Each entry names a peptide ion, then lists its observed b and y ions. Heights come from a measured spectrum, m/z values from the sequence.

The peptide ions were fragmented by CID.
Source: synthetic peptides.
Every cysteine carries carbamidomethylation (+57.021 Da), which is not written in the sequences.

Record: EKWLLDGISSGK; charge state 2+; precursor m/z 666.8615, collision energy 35
204.1343 ... 2 y2+,
258.1448 ... 9 b2+,
291.1663 ... 7 y3+,
378.1983 ... 27 y4+,
388.7111 ... 1 y8++,
393.2133 ... 1 b6++,
421.7240 ... 1 b7++,
444.2242 ... 30 b3+,
445.2531 ... 5 y9++,
478.2660 ... 1 b8++,
491.2824 ... 4 y5+,
538.2928 ... 2 y10++,
548.3038 ... 88 y6+,
557.3082 ... 19 b4+,
593.8088 ... 1 b11++,
602.3402 ... 18 y11++,
663.3308 ... 1 y7+,
670.3923 ... 1 b5+,
776.4149 ... 71 y8+,
785.4192 ... 28 b6+,
842.4407 ... 1 b7+,
889.4989 ... 66 y9+,
955.5247 ... 10 b8+,
1042.5568 ... 3 b9+,
1075.5782 ... 100 y10+,
1129.5887 ... 2 b10+,
1186.6102 ... 1 b11+,
1203.6732 ... 1 y11+

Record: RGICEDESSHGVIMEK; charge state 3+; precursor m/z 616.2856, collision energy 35
204.1016 ... 1 y3++,
214.1299 ... 3 b2+,
244.1259 ... 14 b4++,
276.1554 ... 12 y2+,
308.6472 ... 2 b5++,
310.1778 ... 4 y5++,
327.2139 ... 7 b3+,
366.1607 ... 3 b6++,
407.1959 ... 54 y3+,
407.2180 ... 54 y7++,
450.7340 ... 15 y8++,
474.1980 ... 8 b8++,
487.2446 ... 19 b4+,
517.7140 ... 14 b9++,
520.2800 ... 21 y4+,
558.7713 ... 45 y10++,
586.2435 ... 41 b10++,
614.7542 ... 1 b11++,
616.2848 ... 1 y11++,
616.2872 ... 1 b5+,
619.3484 ... 1 y5+,
664.2884 ... 82 b12++,
676.3698 ... 59 y6+,
720.8304 ... 66 b13++,
731.3141 ... 91 b6+,
760.8214 ... 10 y13++,
786.3507 ... 48 b14++,
813.4287 ... 25 y7+,
845.8742 ... 16 y15++,
850.8720 ... 100 b15++,
860.3567 ... 41 b7+,
900.4608 ... 13 y8+,
947.3887 ... 16 b8+,
987.4928 ... 10 y9+,
1034.4208 ... 29 b9+,
1116.5354 ... 1 y10+,
1171.4796 ... 4 b10+,
1228.5011 ... 1 b11+,
1231.5624 ... 1 y11+,
1327.5696 ... 1 b12+,
1360.6050 ... 1 y12+,
1440.6536 ... 1 b13+,
1520.6356 ... 1 y13+,
1571.6941 ... 1 b14+

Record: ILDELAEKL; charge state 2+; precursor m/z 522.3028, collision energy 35
227.1754 ... 30 b2+,
260.1969 ... 15 y2+,
287.1840 ... 1 y5++,
342.2024 ... 10 b3+,
389.2395 ... 9 y3+,
409.2187 ... 2 y7++,
456.7555 ... 42 b8++,
460.2766 ... 23 y4+,
465.7608 ... 3 y8++,
471.2449 ... 14 b4+,
573.3607 ... 16 y5+,
584.3290 ... 18 b5+,
655.3661 ... 12 b6+,
702.4033 ... 10 y6+,
784.4087 ... 46 b7+,
817.4302 ... 100 y7+,
912.5037 ... 43 b8+,
930.5142 ... 10 y8+

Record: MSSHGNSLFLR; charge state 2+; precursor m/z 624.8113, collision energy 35
175.1190 ... 1 y1+,
219.0798 ... 1 b2+,
288.2030 ... 6 y2+,
306.1118 ... 1 b3+,
351.1372 ... 1 b7++,
375.2189 ... 1 y6++,
435.2714 ... 12 y3+,
443.1707 ... 13 b4+,
472.2591 ... 86 y8++,
481.2134 ... 1 b9++,
500.1922 ... 5 b5+,
515.7751 ... 67 y9++,
548.3555 ... 7 y4+,
559.2911 ... 28 y10++,
614.2351 ... 8 b6+,
635.3875 ... 13 y5+,
701.2672 ... 3 b7+,
749.4304 ... 22 y6+,
806.4519 ... 100 y7+,
814.3512 ... 5 b8+,
943.5108 ... 14 y8+,
961.4196 ... 6 b9+,
1030.5428 ... 8 y9+,
1074.5037 ... 8 b10+,
1117.5748 ... 4 y10+

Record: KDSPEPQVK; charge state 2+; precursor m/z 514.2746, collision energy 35
147.1128 ... 2 y1+,
244.1292 ... 21 b2+,
246.1812 ... 6 y2+,
279.1319 ... 1 b5++,
331.1612 ... 14 b3+,
349.1976 ... 5 y6++,
374.2398 ... 4 y3+,
391.6876 ... 5 b7++,
392.7136 ... 5 y7++,
428.2140 ... 4 b4+,
441.2218 ... 8 b8++,
450.2271 ... 10 y8++,
471.2926 ... 76 y4+,
557.2566 ... 30 b5+,
600.3351 ... 3 y5+,
654.3093 ... 2 b6+,
697.3879 ... 55 y6+,
782.3679 ... 17 b7+,
784.4199 ... 80 y7+,
881.4363 ... 31 b8+,
899.4469 ... 100 y8+

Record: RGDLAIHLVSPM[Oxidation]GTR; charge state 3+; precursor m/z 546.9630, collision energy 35
175.1190 ... 1 y1+,
214.1299 ... 1 b2+,
257.1426 ... 1 b5++,
276.1666 ... 1 y2+,
289.1418 ... 2 y5++,
313.6847 ... 1 b6++,
329.1568 ... 7 b3+,
332.6578 ... 2 y6++,
333.1881 ... 1 y3+,
382.1920 ... 100 y7++,
382.2141 ... 100 b7++,
438.7340 ... 90 y8++,
438.7561 ... 90 b8++,
442.2408 ... 1 b4+,
480.2235 ... 1 y4+,
488.2903 ... 37 b9++,
507.2635 ... 22 y9++,
513.2780 ... 13 b5+,
531.8063 ... 22 b10++,
563.8055 ... 1 y10++,
577.2762 ... 20 y5+,
580.3328 ... 1 b11++,
599.3240 ... 2 y11++,
626.3621 ... 58 b6+,
653.8505 ... 1 b12++,
655.8661 ... 11 y12++,
664.3083 ... 48 y6+,
682.3612 ... 1 b13++,
713.3796 ... 1 y13++,
732.8850 ... 1 b14++,
741.8903 ... 1 y14++,
763.3767 ... 73 y7+,
763.4210 ... 73 b7+,
876.4608 ... 29 y8+,
876.5050 ... 29 b8+,
975.5734 ... 1 b9+,
1013.5197 ... 1 y9+,
1062.6055 ... 1 b10+,
1126.6038 ... 1 y10+

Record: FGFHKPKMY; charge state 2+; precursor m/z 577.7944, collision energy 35
182.0812 ... 3 y1+,
205.0972 ... 2 b2+,
245.1159 ... 1 b4++,
309.1634 ... 1 b5++,
313.1216 ... 12 y2+,
352.1656 ... 2 b3+,
402.2153 ... 25 y6++,
421.7372 ... 23 b7++,
441.2166 ... 3 y3+,
475.7495 ... 26 y7++,
487.2575 ... 100 b8++,
489.2245 ... 25 b4+,
504.2602 ... 26 y8++,
538.2694 ... 38 y4+,
617.3195 ... 38 b5+,
666.3643 ... 30 y5+,
714.3722 ... 1 b6+,
803.4233 ... 20 y6+,
842.4672 ... 20 b7+,
950.4917 ... 2 y7+,
973.5076 ... 3 b8+,
1007.5131 ... 1 y8+

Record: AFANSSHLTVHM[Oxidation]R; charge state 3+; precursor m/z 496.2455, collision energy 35
175.1190 ... 1 y1+,
219.1128 ... 12 b2+,
230.1103 ... 1 y3++,
279.6445 ... 1 y4++,
290.1499 ... 2 b3+,
322.1544 ... 1 y2+,
330.1683 ... 1 y5++,
358.1616 ... 1 b7++,
404.1928 ... 2 b4+,
414.7036 ... 2 b8++,
455.2398 ... 5 y7++,
459.2133 ... 3 y3+,
465.2274 ... 10 b9++,
491.2249 ... 1 b5+,
514.7616 ... 1 b10++,
542.2719 ... 9 y9++,
558.2817 ... 2 y4+,
583.2911 ... 2 b11++,
599.2933 ... 19 y10++,
634.8118 ... 100 y11++,
659.3293 ... 2 y5+,
708.3461 ... 8 y12++,
715.3158 ... 1 b7+,
772.4134 ... 1 y6+,
828.3999 ... 1 b8+,
909.4724 ... 1 y7+,
929.4476 ... 1 b9+,
996.5043 ... 1 y8+,
1028.5160 ... 1 b10+

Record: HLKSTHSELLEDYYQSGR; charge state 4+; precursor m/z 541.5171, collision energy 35
156.0973 ... 1 b4+++,
160.0899 ... 1 y3++,
175.1190 ... 1 y1+,
189.7798 ... 1 b5+++,
190.1263 ... 1 b3++,
224.1192 ... 4 y4++,
232.1404 ... 4 y2+,
235.4661 ... 1 b6+++,
251.1503 ... 1 b2+,
264.4768 ... 1 b7+++,
284.1661 ... 1 b5++,
305.6508 ... 16 y5++,
319.1725 ... 27 y3+,
345.1857 ... 1 b9+++,
352.6956 ... 1 b6++,
379.2452 ... 1 b3+,
382.8804 ... 1 b10+++,
387.1825 ... 3 y6++,
396.2116 ... 1 b7++,
425.8946 ... 6 b11+++,
444.6960 ... 3 y7++,
447.2310 ... 58 y4+,
460.7329 ... 1 b8++,
464.2369 ... 14 b12+++,
466.2773 ... 1 b4+,
509.2173 ... 26 y8++,
517.2749 ... 2 b9++,
518.5913 ... 41 b13+++,
532.9145 ... 18 y13+++,
565.7593 ... 1 y9++,
567.3250 ... 12 b5+,
595.6077 ... 1 y15+++,
610.2944 ... 34 y5+,
622.3013 ... 1 y10++,
638.3060 ... 15 y16+++,
638.3383 ... 15 b11++,
644.6426 ... 14 b16+++,
663.6498 ... 1 b17+++,
686.8226 ... 3 y11++,
695.8517 ... 51 b12++,
704.3839 ... 2 b6+,
730.3386 ... 1 y12++,
773.3577 ... 2 y6+,
777.3834 ... 100 b13++,
858.9150 ... 14 b14++,
888.3846 ... 2 y7+,
920.4584 ... 1 b8+,
922.9443 ... 1 b15++,
966.4603 ... 1 b16++,
1017.4272 ... 1 y8+,
1033.5425 ... 1 b9+

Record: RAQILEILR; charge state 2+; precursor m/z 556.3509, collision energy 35
175.1190 ... 27 y1+,
228.1455 ... 2 b2+,
235.1477 ... 1 b4++,
288.2030 ... 3 y2+,
291.6897 ... 1 b5++,
322.2105 ... 1 y5++,
356.2041 ... 7 b3+,
356.2110 ... 7 b6++,
401.2871 ... 63 y3+,
412.7531 ... 1 b7++,
469.2881 ... 11 b4+,
469.2951 ... 11 b8++,
478.3004 ... 1 y8++,
530.3297 ... 6 y4+,
582.3722 ... 12 b5+,
643.4138 ... 12 y5+,
711.4148 ... 100 b6+,
756.4978 ... 9 y6+,
824.4988 ... 47 b7+,
884.5564 ... 11 y7+,
937.5829 ... 71 b8+,
955.5935 ... 36 y8+